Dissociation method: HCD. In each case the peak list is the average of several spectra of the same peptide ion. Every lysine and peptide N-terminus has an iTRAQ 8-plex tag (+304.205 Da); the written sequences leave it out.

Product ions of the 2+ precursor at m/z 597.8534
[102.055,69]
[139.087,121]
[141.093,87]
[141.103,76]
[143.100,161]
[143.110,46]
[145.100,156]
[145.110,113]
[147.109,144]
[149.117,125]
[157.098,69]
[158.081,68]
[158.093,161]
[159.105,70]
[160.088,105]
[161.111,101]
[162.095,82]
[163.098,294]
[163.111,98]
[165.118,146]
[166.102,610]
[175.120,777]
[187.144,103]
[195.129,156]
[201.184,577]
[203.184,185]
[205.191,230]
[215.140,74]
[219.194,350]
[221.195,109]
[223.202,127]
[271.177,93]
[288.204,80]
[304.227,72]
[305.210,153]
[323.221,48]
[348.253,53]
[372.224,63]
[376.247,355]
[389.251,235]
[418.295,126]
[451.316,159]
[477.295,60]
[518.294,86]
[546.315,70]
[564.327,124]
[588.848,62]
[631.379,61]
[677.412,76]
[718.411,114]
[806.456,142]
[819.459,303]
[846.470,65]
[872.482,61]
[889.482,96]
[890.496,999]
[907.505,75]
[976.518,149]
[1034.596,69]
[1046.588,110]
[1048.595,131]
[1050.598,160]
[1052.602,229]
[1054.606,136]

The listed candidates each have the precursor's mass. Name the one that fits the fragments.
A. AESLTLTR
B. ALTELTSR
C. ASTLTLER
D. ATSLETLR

D, i.e. ATSLETLR.

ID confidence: secure, 99%
Peak assignments:
175.12  y1
288.20  y2
389.25  y3
518.29  y4
631.38  y5
718.41  y6
819.46  y7
376.25  b1
477.30  b2
564.33  b3
677.41  b4
806.46  b5
907.51  b6
158.09  y1-17
271.18  y2-17
372.22  y3-17
546.32  b3-18
348.25  a1
588.85  precursor-18^2
102.06  imm. E
305.21  cleaved tag